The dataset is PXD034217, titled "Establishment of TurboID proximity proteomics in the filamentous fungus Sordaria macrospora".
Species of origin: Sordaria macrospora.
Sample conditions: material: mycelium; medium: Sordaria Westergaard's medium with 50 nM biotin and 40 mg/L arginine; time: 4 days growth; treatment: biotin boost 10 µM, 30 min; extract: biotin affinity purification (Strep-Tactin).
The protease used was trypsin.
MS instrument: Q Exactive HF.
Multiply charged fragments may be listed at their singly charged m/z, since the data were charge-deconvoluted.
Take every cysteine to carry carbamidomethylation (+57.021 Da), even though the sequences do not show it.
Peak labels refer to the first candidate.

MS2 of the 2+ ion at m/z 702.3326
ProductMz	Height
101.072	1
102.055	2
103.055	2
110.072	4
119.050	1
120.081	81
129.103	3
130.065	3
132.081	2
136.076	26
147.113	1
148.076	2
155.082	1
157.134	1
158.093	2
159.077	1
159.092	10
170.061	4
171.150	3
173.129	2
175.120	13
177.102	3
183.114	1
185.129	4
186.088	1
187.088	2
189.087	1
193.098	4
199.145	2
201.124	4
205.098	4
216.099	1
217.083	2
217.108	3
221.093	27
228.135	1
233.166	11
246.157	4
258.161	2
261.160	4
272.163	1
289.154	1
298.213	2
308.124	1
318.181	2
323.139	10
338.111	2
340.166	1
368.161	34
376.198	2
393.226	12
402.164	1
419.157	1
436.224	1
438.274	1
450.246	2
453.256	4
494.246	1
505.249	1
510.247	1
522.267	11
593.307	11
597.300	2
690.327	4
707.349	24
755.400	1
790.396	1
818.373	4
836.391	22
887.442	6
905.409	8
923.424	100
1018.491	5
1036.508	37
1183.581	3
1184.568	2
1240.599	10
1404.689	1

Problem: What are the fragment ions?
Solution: y1 175.120, y2 246.157, y3 393.226, y4 522.267, y5 593.307, y6 707.349, y7 836.391, y8 923.424, y9 1036.508, y10 1183.581, y11 1240.599, b2 221.093, b3 368.161, y1-NH3 158.093, y3-NH3 376.198, y6-NH3 690.327, y8-H2O 905.409, y9-H2O 1018.491, y9-NH3++ 510.247, a2 193.098, a3 340.166, internal LS-CO 173.129, internal GF-CO 177.102, internal LS-H2O 183.114, internal NA 186.088, internal SE-CO 189.087, internal LS 201.124, internal GF 205.098, internal SE 217.083, internal FL-CO 233.166, internal FL 261.160, internal GFL 318.181, internal SENA 402.164, E immonium 102.055, F immonium 120.081, Y immonium 136.076

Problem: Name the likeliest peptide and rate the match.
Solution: YGFLSENAEFAR
Assignment confidence: 99%

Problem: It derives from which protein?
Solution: Pyruvate carboxylase (SMACR_05967, A0A8S8ZUM7), residues 105 to 116.

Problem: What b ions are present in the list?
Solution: b2 and b3.